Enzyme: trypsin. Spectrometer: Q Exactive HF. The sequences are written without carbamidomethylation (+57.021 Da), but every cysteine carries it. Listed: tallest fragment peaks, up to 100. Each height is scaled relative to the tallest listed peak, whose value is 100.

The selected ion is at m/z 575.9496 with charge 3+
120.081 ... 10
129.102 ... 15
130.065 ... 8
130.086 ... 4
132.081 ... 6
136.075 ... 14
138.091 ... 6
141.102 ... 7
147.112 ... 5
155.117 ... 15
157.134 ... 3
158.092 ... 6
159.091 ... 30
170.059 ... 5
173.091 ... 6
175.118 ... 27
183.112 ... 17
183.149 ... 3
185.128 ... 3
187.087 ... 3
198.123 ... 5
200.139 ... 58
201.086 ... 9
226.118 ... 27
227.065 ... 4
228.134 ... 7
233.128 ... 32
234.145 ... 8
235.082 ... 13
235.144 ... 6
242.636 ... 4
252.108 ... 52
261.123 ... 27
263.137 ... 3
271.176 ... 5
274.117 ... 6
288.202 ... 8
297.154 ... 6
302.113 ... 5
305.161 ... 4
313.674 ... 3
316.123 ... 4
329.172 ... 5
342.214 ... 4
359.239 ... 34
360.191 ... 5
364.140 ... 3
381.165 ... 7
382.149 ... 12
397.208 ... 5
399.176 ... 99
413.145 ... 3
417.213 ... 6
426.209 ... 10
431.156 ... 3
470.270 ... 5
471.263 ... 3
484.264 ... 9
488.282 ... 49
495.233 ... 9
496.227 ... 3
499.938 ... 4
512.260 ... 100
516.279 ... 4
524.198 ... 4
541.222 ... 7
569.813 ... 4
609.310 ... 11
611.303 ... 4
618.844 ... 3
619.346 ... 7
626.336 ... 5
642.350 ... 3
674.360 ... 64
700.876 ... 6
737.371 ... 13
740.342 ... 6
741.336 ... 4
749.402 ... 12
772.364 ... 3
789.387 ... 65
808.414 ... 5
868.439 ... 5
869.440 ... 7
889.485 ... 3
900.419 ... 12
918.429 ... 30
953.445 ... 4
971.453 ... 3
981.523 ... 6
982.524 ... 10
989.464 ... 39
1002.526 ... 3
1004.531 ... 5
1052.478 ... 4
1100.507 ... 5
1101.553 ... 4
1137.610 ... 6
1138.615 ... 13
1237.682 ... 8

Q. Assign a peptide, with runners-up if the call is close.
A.
* NHFIPQAEDWEALR, probability 99%

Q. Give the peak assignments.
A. F immonium at 120.08; int(AL-CO) at 157.13; y1-NH3 at 158.09; W immonium at 159.09; int(AE-CO) at 173.09; y1 at 175.12; int(AL) at 185.13; int(PQ-CO) at 198.12; int(AE) at 201.09; int(PQ) at 226.12; b2-NH3 at 235.08; b2 at 252.11; y2-NH3 at 271.18; int(DW-CO) at 274.12; y2 at 288.20; int(PQA) at 297.15; int(DW) at 302.11; b5^2 at 305.16; y5-NH3^2 at 329.17; y3-NH3 at 342.21; y3 at 359.24; b3-H2O at 381.17; b3-NH3 at 382.15; b3 at 399.18; int(EDW-H2O) at 413.15; int(EDW) at 431.16; y4-H2O at 470.27; a4 at 484.26; y4 at 488.28; y8^2 at 495.23; b4 at 512.26; int(PQAED) at 541.22; b5 at 609.31; y5 at 674.36; b6 at 737.37; y6-NH3 at 772.36; y6 at 789.39; b7 at 808.41; y7-H2O at 900.42; y7 at 918.43; y8-H2O at 971.45; y8 at 989.46; b9 at 1052.48; y9-NH3 at 1100.51
Probable co-eluting peptide: NLPYVGVLKEDVYSK (3+), giving y1 at 147.11; b2 at 228.13; y2 at 234.15; y3 at 397.21; y5 at 611.30; y6 at 740.34; y7 at 868.44; y8 at 981.52; y10 at 1137.61